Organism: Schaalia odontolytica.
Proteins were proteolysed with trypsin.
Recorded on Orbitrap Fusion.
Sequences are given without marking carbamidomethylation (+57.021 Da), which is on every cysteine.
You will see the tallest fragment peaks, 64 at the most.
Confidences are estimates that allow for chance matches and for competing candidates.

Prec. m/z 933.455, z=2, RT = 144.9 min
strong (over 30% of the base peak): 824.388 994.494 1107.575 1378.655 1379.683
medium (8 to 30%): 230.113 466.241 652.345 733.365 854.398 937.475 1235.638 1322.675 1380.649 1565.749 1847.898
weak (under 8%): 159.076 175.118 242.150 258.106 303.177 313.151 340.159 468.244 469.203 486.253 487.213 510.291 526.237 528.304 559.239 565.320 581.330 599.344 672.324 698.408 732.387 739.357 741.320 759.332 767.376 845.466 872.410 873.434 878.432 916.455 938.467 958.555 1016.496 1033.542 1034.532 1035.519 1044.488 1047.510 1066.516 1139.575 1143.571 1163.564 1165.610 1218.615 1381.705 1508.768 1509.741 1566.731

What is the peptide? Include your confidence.
- TGAAGEGSQLGLGDSVYQR: 99%

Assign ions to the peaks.
- b2, 159.076
- y1, 175.118
- b3, 230.113
- int. QL, 242.150
- int. AGE, 258.106
- y2, 303.177
- b5-H2O, 340.159
- y3, 466.241
- b6-H2O, 469.203
- b6, 487.213
- y5, 652.345
- b9-H2O, 741.320
- b9, 759.332
- y6, 767.376
- y7, 824.388
- b10-H2O, 854.398
- b10, 872.410
- y8, 937.475
- y9, 994.494
- y10, 1107.575
- y11-NH3, 1218.615
- y11, 1235.638
- y12, 1322.675
- y13, 1379.683
- y15, 1565.749

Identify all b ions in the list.
b2, b3, b6, b9 and b10.